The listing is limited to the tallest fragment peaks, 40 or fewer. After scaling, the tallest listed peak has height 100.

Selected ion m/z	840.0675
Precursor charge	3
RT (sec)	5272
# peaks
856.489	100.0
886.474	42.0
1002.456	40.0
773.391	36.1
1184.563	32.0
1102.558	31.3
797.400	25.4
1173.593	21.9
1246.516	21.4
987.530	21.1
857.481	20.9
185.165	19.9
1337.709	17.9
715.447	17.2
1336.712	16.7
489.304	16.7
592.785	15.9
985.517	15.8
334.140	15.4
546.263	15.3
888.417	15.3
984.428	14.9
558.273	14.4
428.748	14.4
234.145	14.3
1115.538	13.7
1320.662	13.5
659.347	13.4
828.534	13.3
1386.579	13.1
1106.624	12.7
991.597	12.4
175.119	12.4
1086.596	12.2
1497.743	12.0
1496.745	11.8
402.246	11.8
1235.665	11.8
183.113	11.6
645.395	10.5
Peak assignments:
- y1+ +R, 175.12
- y4+ +QNE, 546.26
- y5+ +L, 659.35
- y6+ +N, 773.39
- y7+ +L, 886.47
- y9+ +TV, 1086.60
- b8+, 984.43
- b10+ +FD, 1246.52
Assignment: KGFQYDNMFDWTVLNLQNER, 0.90
Modified residues: none
Calculated mass: 2517.1747 Da
Mass error: +2.4 ppm
Intensity explained: 21%
Bonds covered: 8 of 19
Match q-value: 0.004
Protein match: Casein kinase I (CK, D7FMN1)
Position in protein: 384-403

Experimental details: Organism: Ectocarpus siliculosus. The peptides come from proteins digested with trypsin. Data were collected with HCD fragmentation on Q Exactive HF-X.